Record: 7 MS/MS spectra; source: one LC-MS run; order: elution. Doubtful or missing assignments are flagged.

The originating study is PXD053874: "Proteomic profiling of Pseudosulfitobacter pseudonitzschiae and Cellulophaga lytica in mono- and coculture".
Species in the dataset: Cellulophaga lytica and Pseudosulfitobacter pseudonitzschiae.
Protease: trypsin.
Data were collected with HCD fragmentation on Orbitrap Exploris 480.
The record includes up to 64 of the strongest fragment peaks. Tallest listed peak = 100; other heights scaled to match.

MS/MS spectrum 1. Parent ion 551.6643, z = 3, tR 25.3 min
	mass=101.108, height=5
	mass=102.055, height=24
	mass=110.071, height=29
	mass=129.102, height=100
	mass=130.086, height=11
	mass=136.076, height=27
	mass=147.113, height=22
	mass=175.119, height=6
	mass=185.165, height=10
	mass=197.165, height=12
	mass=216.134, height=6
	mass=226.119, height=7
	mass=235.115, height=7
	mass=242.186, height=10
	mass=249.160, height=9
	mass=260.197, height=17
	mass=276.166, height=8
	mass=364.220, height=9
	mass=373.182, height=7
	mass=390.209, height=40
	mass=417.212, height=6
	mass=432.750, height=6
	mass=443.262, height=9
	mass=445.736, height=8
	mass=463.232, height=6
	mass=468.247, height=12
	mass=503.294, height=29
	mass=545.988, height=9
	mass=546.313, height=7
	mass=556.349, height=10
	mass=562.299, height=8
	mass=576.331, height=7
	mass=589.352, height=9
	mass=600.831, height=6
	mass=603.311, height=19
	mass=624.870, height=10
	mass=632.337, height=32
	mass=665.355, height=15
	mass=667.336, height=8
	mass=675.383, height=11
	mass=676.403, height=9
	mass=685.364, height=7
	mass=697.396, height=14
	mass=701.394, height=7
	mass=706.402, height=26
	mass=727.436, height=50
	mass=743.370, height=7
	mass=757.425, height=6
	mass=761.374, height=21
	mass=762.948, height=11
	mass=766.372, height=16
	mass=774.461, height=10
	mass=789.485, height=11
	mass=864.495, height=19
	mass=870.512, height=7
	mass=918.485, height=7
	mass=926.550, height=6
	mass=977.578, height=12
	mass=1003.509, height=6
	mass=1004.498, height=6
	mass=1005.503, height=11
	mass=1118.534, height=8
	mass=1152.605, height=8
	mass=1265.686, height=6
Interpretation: KLYATVIHPQIEIK [firm, 99%]
Precursor neutral mass: 1651.971 Da
Peak identities:
	mass=101.108, height=5 = a1
	mass=102.055, height=24 = immonium E
	mass=110.071, height=29 = immonium H
	mass=129.102, height=100 = y1-H2O
	mass=130.086, height=11 = y1-NH3
	mass=136.076, height=27 = immonium Y
	mass=147.113, height=22 = y1
	mass=175.119, height=6 = unassigned
	mass=185.165, height=10 = unassigned
	mass=197.165, height=12 = unassigned
	mass=216.134, height=6 = unassigned
	mass=226.119, height=7 = int. PQ
	mass=235.115, height=7 = unassigned
	mass=242.186, height=10 = b2
	mass=249.160, height=9 = unassigned
	mass=260.197, height=17 = y2
	mass=276.166, height=8 = unassigned
	mass=364.220, height=9 = y6++
	mass=373.182, height=7 = unassigned
	mass=390.209, height=40 = unassigned
	mass=417.212, height=6 = unassigned
	mass=432.750, height=6 = y7++
	mass=443.262, height=9 = unassigned
	mass=445.736, height=8 = unassigned
	mass=463.232, height=6 = unassigned
	mass=468.247, height=12 = int. PQIE
	mass=503.294, height=29 = b9-H2O++
	mass=545.988, height=9 = p-NH3+++
	mass=546.313, height=7 = unassigned
	mass=556.349, height=10 = unassigned
	mass=562.299, height=8 = unassigned
	mass=576.331, height=7 = b10++
	mass=589.352, height=9 = y10++
	mass=600.831, height=6 = unassigned
	mass=603.311, height=19 = unassigned
	mass=624.870, height=10 = y11++
	mass=632.337, height=32 = unassigned
	mass=665.355, height=15 = unassigned
	mass=667.336, height=8 = unassigned
	mass=675.383, height=11 = unassigned
	mass=676.403, height=9 = b6
	mass=685.364, height=7 = unassigned
	mass=697.396, height=14 = b12++
	mass=701.394, height=7 = unassigned
	mass=706.402, height=26 = y12++
	mass=727.436, height=50 = y6
	mass=743.370, height=7 = unassigned
	mass=757.425, height=6 = unassigned
	mass=761.374, height=21 = unassigned
	mass=762.948, height=11 = y13++
	mass=766.372, height=16 = unassigned
	mass=774.461, height=10 = unassigned
	mass=789.485, height=11 = b7
	mass=864.495, height=19 = y7
	mass=870.512, height=7 = unassigned
	mass=918.485, height=7 = unassigned
	mass=926.550, height=6 = b8
	mass=977.578, height=12 = y8
	mass=1003.509, height=6 = unassigned
	mass=1004.498, height=6 = unassigned
	mass=1005.503, height=11 = unassigned
	mass=1118.534, height=8 = unassigned
	mass=1152.605, height=8 = unassigned
	mass=1265.686, height=6 = unassigned
Probable co-eluting peptide: KLNSINSLSKDEIEEINTR (4+), giving y1 at 175.119, y2 at 276.166, y3 at 390.209, b4 at 443.262, b5 at 556.349, y5 at 632.337, b7 at 757.425, y6 at 761.374, y8 at 1003.509, y9 at 1118.534

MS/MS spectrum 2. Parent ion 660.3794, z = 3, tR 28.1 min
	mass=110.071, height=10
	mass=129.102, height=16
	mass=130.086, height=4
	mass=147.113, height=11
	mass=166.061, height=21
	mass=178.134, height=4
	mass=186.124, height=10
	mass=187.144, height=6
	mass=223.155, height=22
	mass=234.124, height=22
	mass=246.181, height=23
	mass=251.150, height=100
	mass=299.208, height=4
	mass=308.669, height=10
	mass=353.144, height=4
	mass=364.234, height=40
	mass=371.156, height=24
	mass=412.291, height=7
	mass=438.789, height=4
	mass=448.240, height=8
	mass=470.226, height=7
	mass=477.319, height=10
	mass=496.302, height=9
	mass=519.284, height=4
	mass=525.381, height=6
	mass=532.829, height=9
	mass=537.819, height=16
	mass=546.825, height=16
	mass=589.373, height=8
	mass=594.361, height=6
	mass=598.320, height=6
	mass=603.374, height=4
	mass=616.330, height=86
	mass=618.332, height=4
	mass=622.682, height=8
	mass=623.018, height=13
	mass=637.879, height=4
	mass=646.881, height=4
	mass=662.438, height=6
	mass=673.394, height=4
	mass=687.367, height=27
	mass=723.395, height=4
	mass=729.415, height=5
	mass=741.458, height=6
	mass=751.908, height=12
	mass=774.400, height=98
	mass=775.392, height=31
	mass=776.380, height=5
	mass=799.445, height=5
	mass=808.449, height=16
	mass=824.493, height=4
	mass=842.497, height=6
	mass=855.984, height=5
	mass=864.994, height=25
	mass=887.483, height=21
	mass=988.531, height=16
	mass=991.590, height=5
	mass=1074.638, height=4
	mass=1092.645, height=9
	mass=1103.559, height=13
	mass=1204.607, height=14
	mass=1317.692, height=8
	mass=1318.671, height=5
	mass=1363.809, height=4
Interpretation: LHILGKLTDTISAPASDVK [firm, 99%]
Precursor neutral mass: 1978.116 Da
Peak identities:
	mass=110.071, height=10 = immonium H
	mass=129.102, height=16 = y1-H2O
	mass=130.086, height=4 = y1-NH3
	mass=147.113, height=11 = y1
	mass=166.061, height=21 = unassigned
	mass=178.134, height=4 = unassigned
	mass=186.124, height=10 = int. GK
	mass=187.144, height=6 = unassigned
	mass=223.155, height=22 = a2
	mass=234.124, height=22 = unassigned
	mass=246.181, height=23 = y2
	mass=251.150, height=100 = b2
	mass=299.208, height=4 = int. LGK
	mass=308.669, height=10 = y6++
	mass=353.144, height=4 = unassigned
	mass=364.234, height=40 = b3
	mass=371.156, height=24 = int. PASD
	mass=412.291, height=7 = int. ILGK
	mass=438.789, height=4 = b8++
	mass=448.240, height=8 = y4
	mass=470.226, height=7 = int. PASDV
	mass=477.319, height=10 = b4
	mass=496.302, height=9 = b9++
	mass=519.284, height=4 = unassigned
	mass=525.381, height=6 = unassigned
	mass=532.829, height=9 = unassigned
	mass=537.819, height=16 = b10-H2O++
	mass=546.825, height=16 = b10++
	mass=589.373, height=8 = unassigned
	mass=594.361, height=6 = b11-H2O++
	mass=598.320, height=6 = y6-H2O
	mass=603.374, height=4 = unassigned
	mass=616.330, height=86 = y6
	mass=618.332, height=4 = unassigned
	mass=622.682, height=8 = y18+++
	mass=623.018, height=13 = y18+++ M+1
	mass=637.879, height=4 = b12-H2O++
	mass=646.881, height=4 = b12++
	mass=662.438, height=6 = b6
	mass=673.394, height=4 = b13-H2O++
	mass=687.367, height=27 = y7
	mass=723.395, height=4 = y14++
	mass=729.415, height=5 = unassigned
	mass=741.458, height=6 = unassigned
	mass=751.908, height=12 = y15++
	mass=774.400, height=98 = y8
	mass=775.392, height=31 = unassigned
	mass=776.380, height=5 = unassigned
	mass=799.445, height=5 = y16-H2O++
	mass=808.449, height=16 = y16++
	mass=824.493, height=4 = unassigned
	mass=842.497, height=6 = unassigned
	mass=855.984, height=5 = y17-H2O++
	mass=864.994, height=25 = y17++
	mass=887.483, height=21 = y9
	mass=988.531, height=16 = y10
	mass=991.590, height=5 = b9
	mass=1074.638, height=4 = b10-H2O
	mass=1092.645, height=9 = b10
	mass=1103.559, height=13 = y11
	mass=1204.607, height=14 = y12
	mass=1317.692, height=8 = y13
	mass=1318.671, height=5 = unassigned
	mass=1363.809, height=4 = unassigned

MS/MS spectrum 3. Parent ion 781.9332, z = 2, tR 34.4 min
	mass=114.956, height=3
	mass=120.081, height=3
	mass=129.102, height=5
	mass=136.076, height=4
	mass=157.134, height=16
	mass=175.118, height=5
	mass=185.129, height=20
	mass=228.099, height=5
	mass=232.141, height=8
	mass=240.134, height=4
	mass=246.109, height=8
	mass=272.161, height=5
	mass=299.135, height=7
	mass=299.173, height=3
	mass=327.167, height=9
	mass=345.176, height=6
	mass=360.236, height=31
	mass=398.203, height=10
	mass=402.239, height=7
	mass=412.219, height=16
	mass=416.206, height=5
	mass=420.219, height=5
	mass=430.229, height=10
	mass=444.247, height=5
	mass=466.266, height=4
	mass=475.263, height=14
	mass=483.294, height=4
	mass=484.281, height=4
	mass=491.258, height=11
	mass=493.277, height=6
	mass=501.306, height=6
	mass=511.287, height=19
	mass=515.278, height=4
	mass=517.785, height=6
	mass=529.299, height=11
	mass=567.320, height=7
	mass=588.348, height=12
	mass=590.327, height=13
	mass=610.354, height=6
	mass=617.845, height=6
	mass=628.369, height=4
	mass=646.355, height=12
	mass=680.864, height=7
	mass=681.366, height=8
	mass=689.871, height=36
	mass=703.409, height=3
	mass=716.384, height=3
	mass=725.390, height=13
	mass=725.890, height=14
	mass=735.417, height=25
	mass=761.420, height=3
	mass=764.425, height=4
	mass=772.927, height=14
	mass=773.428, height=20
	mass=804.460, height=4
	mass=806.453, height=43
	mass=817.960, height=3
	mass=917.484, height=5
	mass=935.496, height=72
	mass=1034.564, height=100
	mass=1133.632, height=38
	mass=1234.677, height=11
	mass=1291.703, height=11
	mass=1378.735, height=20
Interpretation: LASGTVVEAFLDKGR [firm, 99%]
Precursor neutral mass: 1561.852 Da
Peak identities:
	mass=114.956, height=3 = unassigned
	mass=120.081, height=3 = immonium F
	mass=129.102, height=5 = unassigned
	mass=136.076, height=4 = unassigned
	mass=157.134, height=16 = a2
	mass=175.118, height=5 = y1
	mass=185.129, height=20 = b2
	mass=228.099, height=5 = int. SGT-H2O
	mass=232.141, height=8 = y2
	mass=240.134, height=4 = unassigned
	mass=246.109, height=8 = int. SGT
	mass=272.161, height=5 = b3
	mass=299.135, height=7 = unassigned
	mass=299.173, height=3 = unassigned
	mass=327.167, height=9 = unassigned
	mass=345.176, height=6 = int. SGTV
	mass=360.236, height=31 = y3
	mass=398.203, height=10 = unassigned
	mass=402.239, height=7 = a5
	mass=412.219, height=16 = b5-H2O
	mass=416.206, height=5 = unassigned
	mass=420.219, height=5 = unassigned
	mass=430.229, height=10 = b5
	mass=444.247, height=5 = unassigned
	mass=466.266, height=4 = unassigned
	mass=475.263, height=14 = y4
	mass=483.294, height=4 = unassigned
	mass=484.281, height=4 = unassigned
	mass=491.258, height=11 = unassigned
	mass=493.277, height=6 = unassigned
	mass=501.306, height=6 = a6
	mass=511.287, height=19 = b6-H2O
	mass=515.278, height=4 = unassigned
	mass=517.785, height=6 = y9++
	mass=529.299, height=11 = b6
	mass=567.320, height=7 = y10++
	mass=588.348, height=12 = y5
	mass=590.327, height=13 = unassigned
	mass=610.354, height=6 = b7-H2O
	mass=617.845, height=6 = y11++
	mass=628.369, height=4 = b7
	mass=646.355, height=12 = y12++
	mass=680.864, height=7 = y13-H2O++
	mass=681.366, height=8 = y13-H2O++ M+1
	mass=689.871, height=36 = y13++
	mass=703.409, height=3 = unassigned
	mass=716.384, height=3 = y14-H2O++
	mass=725.390, height=13 = y14++
	mass=725.890, height=14 = y14++ M+1
	mass=735.417, height=25 = y6
	mass=761.420, height=3 = unassigned
	mass=764.425, height=4 = unassigned
	mass=772.927, height=14 = p-H2O++
	mass=773.428, height=20 = p-H2O++ M+1
	mass=804.460, height=4 = unassigned
	mass=806.453, height=43 = y7
	mass=817.960, height=3 = unassigned
	mass=917.484, height=5 = y8-H2O
	mass=935.496, height=72 = y8
	mass=1034.564, height=100 = y9
	mass=1133.632, height=38 = y10
	mass=1234.677, height=11 = y11
	mass=1291.703, height=11 = y12
	mass=1378.735, height=20 = y13

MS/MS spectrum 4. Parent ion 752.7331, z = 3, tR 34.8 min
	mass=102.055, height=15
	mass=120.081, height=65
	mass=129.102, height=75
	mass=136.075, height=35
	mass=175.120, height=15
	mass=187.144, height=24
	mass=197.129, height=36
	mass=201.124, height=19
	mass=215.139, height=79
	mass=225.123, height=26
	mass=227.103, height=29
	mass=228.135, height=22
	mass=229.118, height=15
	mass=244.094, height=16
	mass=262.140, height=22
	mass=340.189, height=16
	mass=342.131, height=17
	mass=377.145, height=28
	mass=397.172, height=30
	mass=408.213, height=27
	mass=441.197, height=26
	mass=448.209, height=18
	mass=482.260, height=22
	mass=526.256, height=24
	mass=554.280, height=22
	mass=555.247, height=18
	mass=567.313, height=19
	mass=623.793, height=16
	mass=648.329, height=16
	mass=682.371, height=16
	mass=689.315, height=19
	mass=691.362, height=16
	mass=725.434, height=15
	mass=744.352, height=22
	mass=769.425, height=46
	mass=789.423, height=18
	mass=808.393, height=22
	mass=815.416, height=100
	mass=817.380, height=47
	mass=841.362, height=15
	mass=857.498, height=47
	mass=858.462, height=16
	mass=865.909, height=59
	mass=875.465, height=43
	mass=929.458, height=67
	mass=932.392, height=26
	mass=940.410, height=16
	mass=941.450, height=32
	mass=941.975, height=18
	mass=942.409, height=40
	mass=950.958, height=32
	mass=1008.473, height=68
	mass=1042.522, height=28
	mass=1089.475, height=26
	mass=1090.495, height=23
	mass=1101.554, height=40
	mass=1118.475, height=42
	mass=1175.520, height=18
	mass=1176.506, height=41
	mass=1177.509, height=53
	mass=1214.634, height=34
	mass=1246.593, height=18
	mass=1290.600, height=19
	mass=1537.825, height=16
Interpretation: LNKLGYGEPELLNPDEVLKD [good, 90%]
Precursor neutral mass: 2255.177 Da
Peak identities:
	mass=102.055, height=15 = immonium E
	mass=120.081, height=65 = unassigned
	mass=129.102, height=75 = unassigned
	mass=136.075, height=35 = immonium Y
	mass=175.120, height=15 = unassigned
	mass=187.144, height=24 = unassigned
	mass=197.129, height=36 = unassigned
	mass=201.124, height=19 = unassigned
	mass=215.139, height=79 = unassigned
	mass=225.123, height=26 = unassigned
	mass=227.103, height=29 = unassigned
	mass=228.135, height=22 = b2
	mass=229.118, height=15 = unassigned
	mass=244.094, height=16 = unassigned
	mass=262.140, height=22 = y2
	mass=340.189, height=16 = int. PEL
	mass=342.131, height=17 = int. PDE
	mass=377.145, height=28 = unassigned
	mass=397.172, height=30 = unassigned
	mass=408.213, height=27 = y7++
	mass=441.197, height=26 = int. PDEV
	mass=448.209, height=18 = unassigned
	mass=482.260, height=22 = unassigned
	mass=526.256, height=24 = unassigned
	mass=554.280, height=22 = int. PDEVL
	mass=555.247, height=18 = unassigned
	mass=567.313, height=19 = int. PELLN
	mass=623.793, height=16 = unassigned
	mass=648.329, height=16 = unassigned
	mass=682.371, height=16 = y12-H2O++
	mass=689.315, height=19 = unassigned
	mass=691.362, height=16 = y12++
	mass=725.434, height=15 = unassigned
	mass=744.352, height=22 = unassigned
	mass=769.425, height=46 = unassigned
	mass=789.423, height=18 = unassigned
	mass=808.393, height=22 = unassigned
	mass=815.416, height=100 = y7
	mass=817.380, height=47 = unassigned
	mass=841.362, height=15 = unassigned
	mass=857.498, height=47 = unassigned
	mass=858.462, height=16 = unassigned
	mass=865.909, height=59 = unassigned
	mass=875.465, height=43 = b8
	mass=929.458, height=67 = y8
	mass=932.392, height=26 = unassigned
	mass=940.410, height=16 = unassigned
	mass=941.450, height=32 = unassigned
	mass=941.975, height=18 = y17-H2O++
	mass=942.409, height=40 = unassigned
	mass=950.958, height=32 = unassigned
	mass=1008.473, height=68 = unassigned
	mass=1042.522, height=28 = y9
	mass=1089.475, height=26 = unassigned
	mass=1090.495, height=23 = unassigned
	mass=1101.554, height=40 = b10
	mass=1118.475, height=42 = unassigned
	mass=1175.520, height=18 = unassigned
	mass=1176.506, height=41 = unassigned
	mass=1177.509, height=53 = unassigned
	mass=1214.634, height=34 = b11
	mass=1246.593, height=18 = unassigned
	mass=1290.600, height=19 = unassigned
	mass=1537.825, height=16 = unassigned

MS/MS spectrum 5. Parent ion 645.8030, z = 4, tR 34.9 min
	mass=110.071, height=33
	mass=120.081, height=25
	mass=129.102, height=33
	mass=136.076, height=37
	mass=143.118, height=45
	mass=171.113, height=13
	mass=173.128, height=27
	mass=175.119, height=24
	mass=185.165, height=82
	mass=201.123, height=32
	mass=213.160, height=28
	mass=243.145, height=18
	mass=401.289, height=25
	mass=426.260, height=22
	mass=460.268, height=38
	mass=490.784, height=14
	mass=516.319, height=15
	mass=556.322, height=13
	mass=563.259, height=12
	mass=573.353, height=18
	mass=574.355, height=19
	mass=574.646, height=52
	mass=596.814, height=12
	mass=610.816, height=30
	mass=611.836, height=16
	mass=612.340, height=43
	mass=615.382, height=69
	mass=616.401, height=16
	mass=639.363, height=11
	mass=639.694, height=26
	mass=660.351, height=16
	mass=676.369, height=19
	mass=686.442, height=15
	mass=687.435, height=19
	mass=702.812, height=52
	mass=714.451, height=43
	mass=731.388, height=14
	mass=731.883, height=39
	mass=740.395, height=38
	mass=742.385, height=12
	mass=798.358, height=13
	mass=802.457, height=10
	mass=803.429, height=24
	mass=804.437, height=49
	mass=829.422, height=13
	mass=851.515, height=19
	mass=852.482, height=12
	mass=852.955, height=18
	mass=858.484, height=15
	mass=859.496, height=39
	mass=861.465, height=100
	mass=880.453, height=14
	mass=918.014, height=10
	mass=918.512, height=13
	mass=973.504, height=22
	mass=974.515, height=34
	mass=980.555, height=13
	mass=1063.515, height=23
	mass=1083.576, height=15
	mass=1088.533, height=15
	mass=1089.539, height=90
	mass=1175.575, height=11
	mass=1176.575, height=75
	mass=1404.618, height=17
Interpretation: AVQKMGEDFGIPDEHIRFDDFGG [tentative, 60%]
Precursor neutral mass: 2579.183 Da
Peak identities:
	mass=110.071, height=33 = immonium H
	mass=120.081, height=25 = immonium F
	mass=129.102, height=33 = unassigned
	mass=136.076, height=37 = unassigned
	mass=143.118, height=45 = a2
	mass=171.113, height=13 = b2
	mass=173.128, height=27 = unassigned
	mass=175.119, height=24 = unassigned
	mass=185.165, height=82 = unassigned
	mass=201.123, height=32 = unassigned
	mass=213.160, height=28 = unassigned
	mass=243.145, height=18 = unassigned
	mass=401.289, height=25 = unassigned
	mass=426.260, height=22 = unassigned
	mass=460.268, height=38 = unassigned
	mass=490.784, height=14 = unassigned
	mass=516.319, height=15 = unassigned
	mass=556.322, height=13 = unassigned
	mass=563.259, height=12 = unassigned
	mass=573.353, height=18 = unassigned
	mass=574.355, height=19 = unassigned
	mass=574.646, height=52 = unassigned
	mass=596.814, height=12 = unassigned
	mass=610.816, height=30 = unassigned
	mass=611.836, height=16 = unassigned
	mass=612.340, height=43 = unassigned
	mass=615.382, height=69 = unassigned
	mass=616.401, height=16 = unassigned
	mass=639.363, height=11 = unassigned
	mass=639.694, height=26 = unassigned
	mass=660.351, height=16 = unassigned
	mass=676.369, height=19 = unassigned
	mass=686.442, height=15 = unassigned
	mass=687.435, height=19 = unassigned
	mass=702.812, height=52 = y12++
	mass=714.451, height=43 = unassigned
	mass=731.388, height=14 = unassigned
	mass=731.883, height=39 = unassigned
	mass=740.395, height=38 = unassigned
	mass=742.385, height=12 = unassigned
	mass=798.358, height=13 = unassigned
	mass=802.457, height=10 = unassigned
	mass=803.429, height=24 = unassigned
	mass=804.437, height=49 = unassigned
	mass=829.422, height=13 = unassigned
	mass=851.515, height=19 = unassigned
	mass=852.482, height=12 = unassigned
	mass=852.955, height=18 = unassigned
	mass=858.484, height=15 = unassigned
	mass=859.496, height=39 = unassigned
	mass=861.465, height=100 = unassigned
	mass=880.453, height=14 = unassigned
	mass=918.014, height=10 = unassigned
	mass=918.512, height=13 = unassigned
	mass=973.504, height=22 = unassigned
	mass=974.515, height=34 = unassigned
	mass=980.555, height=13 = unassigned
	mass=1063.515, height=23 = y9
	mass=1083.576, height=15 = unassigned
	mass=1088.533, height=15 = unassigned
	mass=1089.539, height=90 = unassigned
	mass=1175.575, height=11 = unassigned
	mass=1176.575, height=75 = b11
	mass=1404.618, height=17 = y12
Probable co-eluting peptide: LSDDGDLIWVR (2+), giving y1 at 175.119, b2 at 201.123, y3 at 460.268, y4 at 573.353, y5 at 686.442, y7 at 858.484, y9 at 1088.533, y10 at 1175.575

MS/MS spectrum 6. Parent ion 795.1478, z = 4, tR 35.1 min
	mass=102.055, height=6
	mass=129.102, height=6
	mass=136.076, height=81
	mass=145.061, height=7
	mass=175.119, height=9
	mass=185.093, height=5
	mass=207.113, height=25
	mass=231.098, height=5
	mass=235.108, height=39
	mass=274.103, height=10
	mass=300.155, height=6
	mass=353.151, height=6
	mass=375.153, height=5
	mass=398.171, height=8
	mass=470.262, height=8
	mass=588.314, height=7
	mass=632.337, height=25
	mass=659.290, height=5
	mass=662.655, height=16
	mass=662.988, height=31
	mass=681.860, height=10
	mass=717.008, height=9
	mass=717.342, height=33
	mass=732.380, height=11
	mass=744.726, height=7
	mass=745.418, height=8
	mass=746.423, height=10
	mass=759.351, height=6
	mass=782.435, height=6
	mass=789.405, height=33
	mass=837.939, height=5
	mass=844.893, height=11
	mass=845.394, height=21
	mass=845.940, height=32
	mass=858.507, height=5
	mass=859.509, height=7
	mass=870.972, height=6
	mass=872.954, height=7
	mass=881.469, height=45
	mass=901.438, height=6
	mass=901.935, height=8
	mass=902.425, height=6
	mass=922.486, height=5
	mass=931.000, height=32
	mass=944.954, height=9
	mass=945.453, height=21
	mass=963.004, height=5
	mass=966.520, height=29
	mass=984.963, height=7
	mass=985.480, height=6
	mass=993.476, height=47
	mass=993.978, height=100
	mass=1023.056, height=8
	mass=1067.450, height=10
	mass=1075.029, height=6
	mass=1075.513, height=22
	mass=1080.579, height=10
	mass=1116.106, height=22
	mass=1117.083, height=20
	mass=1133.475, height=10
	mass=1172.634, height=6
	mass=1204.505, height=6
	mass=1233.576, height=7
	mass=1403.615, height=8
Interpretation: SGETEDNTIADLAVALNTGQIKTGSASRSDR [firm, 99%]
Precursor neutral mass: 3176.562 Da
Peak identities:
	mass=102.055, height=6 = immonium E
	mass=129.102, height=6 = unassigned
	mass=136.076, height=81 = unassigned
	mass=145.061, height=7 = b2
	mass=175.119, height=9 = y1
	mass=185.093, height=5 = unassigned
	mass=207.113, height=25 = unassigned
	mass=231.098, height=5 = unassigned
	mass=235.108, height=39 = unassigned
	mass=274.103, height=10 = b3
	mass=300.155, height=6 = int. IAD
	mass=353.151, height=6 = unassigned
	mass=375.153, height=5 = b4
	mass=398.171, height=8 = unassigned
	mass=470.262, height=8 = unassigned
	mass=588.314, height=7 = unassigned
	mass=632.337, height=25 = unassigned
	mass=659.290, height=5 = unassigned
	mass=662.655, height=16 = unassigned
	mass=662.988, height=31 = unassigned
	mass=681.860, height=10 = y13++
	mass=717.008, height=9 = unassigned
	mass=717.342, height=33 = unassigned
	mass=732.380, height=11 = y14++
	mass=744.726, height=7 = unassigned
	mass=745.418, height=8 = unassigned
	mass=746.423, height=10 = unassigned
	mass=759.351, height=6 = unassigned
	mass=782.435, height=6 = unassigned
	mass=789.405, height=33 = y15++
	mass=837.939, height=5 = unassigned
	mass=844.893, height=11 = unassigned
	mass=845.394, height=21 = unassigned
	mass=845.940, height=32 = y16++
	mass=858.507, height=5 = unassigned
	mass=859.509, height=7 = unassigned
	mass=870.972, height=6 = unassigned
	mass=872.954, height=7 = y17-NH3++
	mass=881.469, height=45 = y17++
	mass=901.438, height=6 = unassigned
	mass=901.935, height=8 = unassigned
	mass=902.425, height=6 = unassigned
	mass=922.486, height=5 = y18-NH3++
	mass=931.000, height=32 = y18++
	mass=944.954, height=9 = unassigned
	mass=945.453, height=21 = unassigned
	mass=963.004, height=5 = unassigned
	mass=966.520, height=29 = y19++
	mass=984.963, height=7 = unassigned
	mass=985.480, height=6 = unassigned
	mass=993.476, height=47 = unassigned
	mass=993.978, height=100 = unassigned
	mass=1023.056, height=8 = y20++
	mass=1067.450, height=10 = unassigned
	mass=1075.029, height=6 = unassigned
	mass=1075.513, height=22 = unassigned
	mass=1080.579, height=10 = y21++
	mass=1116.106, height=22 = y22++
	mass=1117.083, height=20 = unassigned
	mass=1133.475, height=10 = b11
	mass=1172.634, height=6 = y23++
	mass=1204.505, height=6 = unassigned
	mass=1233.576, height=7 = unassigned
	mass=1403.615, height=8 = unassigned
Probable co-eluting peptide: YAYPSLTAIAQHGEQMGEMASK (3+), giving b2 at 235.108, b3 at 398.171, y10 at 1067.450, y11 at 1204.505, y13 at 1403.615

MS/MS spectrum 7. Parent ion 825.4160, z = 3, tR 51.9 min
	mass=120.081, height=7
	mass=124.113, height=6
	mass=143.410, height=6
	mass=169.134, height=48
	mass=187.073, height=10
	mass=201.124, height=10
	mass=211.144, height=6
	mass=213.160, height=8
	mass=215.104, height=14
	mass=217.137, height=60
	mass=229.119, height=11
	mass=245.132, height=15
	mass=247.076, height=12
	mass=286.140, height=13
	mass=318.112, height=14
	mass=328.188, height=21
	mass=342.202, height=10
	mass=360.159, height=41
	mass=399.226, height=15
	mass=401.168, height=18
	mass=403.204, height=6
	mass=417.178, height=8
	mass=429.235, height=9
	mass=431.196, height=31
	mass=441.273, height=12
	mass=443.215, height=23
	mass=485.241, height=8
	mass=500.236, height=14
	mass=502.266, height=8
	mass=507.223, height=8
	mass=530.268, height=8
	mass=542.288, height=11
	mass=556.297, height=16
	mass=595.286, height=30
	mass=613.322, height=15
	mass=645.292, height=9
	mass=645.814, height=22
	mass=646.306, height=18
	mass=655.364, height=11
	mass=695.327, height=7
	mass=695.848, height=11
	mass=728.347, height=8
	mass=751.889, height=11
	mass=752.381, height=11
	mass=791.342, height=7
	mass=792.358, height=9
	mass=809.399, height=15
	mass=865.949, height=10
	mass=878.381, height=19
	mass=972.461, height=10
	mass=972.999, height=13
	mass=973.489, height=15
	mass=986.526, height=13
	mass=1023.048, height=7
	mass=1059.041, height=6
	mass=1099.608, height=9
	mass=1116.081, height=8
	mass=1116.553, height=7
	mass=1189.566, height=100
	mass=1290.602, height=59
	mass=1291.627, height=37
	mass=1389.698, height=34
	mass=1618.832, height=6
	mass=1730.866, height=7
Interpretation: LMDAVDVLDIVTPTLSHFDC[+71.0371]AK [good, 90%]
Precursor neutral mass: 2473.226 Da
Peak identities:
	mass=120.081, height=7 = immonium F
	mass=124.113, height=6 = unassigned
	mass=143.410, height=6 = unassigned
	mass=169.134, height=48 = unassigned
	mass=187.073, height=10 = int. DA
	mass=201.124, height=10 = y2-NH3
	mass=211.144, height=6 = unassigned
	mass=213.160, height=8 = int. VL
	mass=215.104, height=14 = int. VD
	mass=217.137, height=60 = a2
	mass=229.119, height=11 = int. LD
	mass=245.132, height=15 = b2
	mass=247.076, height=12 = int. MD
	mass=286.140, height=13 = int. DAV
	mass=318.112, height=14 = int. MDA
	mass=328.188, height=21 = int. DVL
	mass=342.202, height=10 = int. LDI
	mass=360.159, height=41 = b3
	mass=399.226, height=15 = int. VTPT
	mass=401.168, height=18 = int. DAVD
	mass=403.204, height=6 = a4
	mass=417.178, height=8 = int. MDAV
	mass=429.235, height=9 = int. DIVT
	mass=431.196, height=31 = b4
	mass=441.273, height=12 = int. VLDI
	mass=443.215, height=23 = int. DVLD
	mass=485.241, height=8 = unassigned
	mass=500.236, height=14 = unassigned
	mass=502.266, height=8 = a5
	mass=507.223, height=8 = y4
	mass=530.268, height=8 = b5
	mass=542.288, height=11 = unassigned
	mass=556.297, height=16 = unassigned
	mass=595.286, height=30 = y10++
	mass=613.322, height=15 = unassigned
	mass=645.292, height=9 = b6
	mass=645.814, height=22 = y11++
	mass=646.306, height=18 = unassigned
	mass=655.364, height=11 = unassigned
	mass=695.327, height=7 = unassigned
	mass=695.848, height=11 = unassigned
	mass=728.347, height=8 = unassigned
	mass=751.889, height=11 = y13++
	mass=752.381, height=11 = unassigned
	mass=791.342, height=7 = y6
	mass=792.358, height=9 = unassigned
	mass=809.399, height=15 = y14++
	mass=865.949, height=10 = y15++
	mass=878.381, height=19 = y7
	mass=972.461, height=10 = b9
	mass=972.999, height=13 = y17++
	mass=973.489, height=15 = unassigned
	mass=986.526, height=13 = unassigned
	mass=1023.048, height=7 = unassigned
	mass=1059.041, height=6 = unassigned
	mass=1099.608, height=9 = unassigned
	mass=1116.081, height=8 = unassigned
	mass=1116.553, height=7 = unassigned
	mass=1189.566, height=100 = y10
	mass=1290.602, height=59 = y11
	mass=1291.627, height=37 = unassigned
	mass=1389.698, height=34 = y12
	mass=1618.832, height=6 = unassigned
	mass=1730.866, height=7 = y15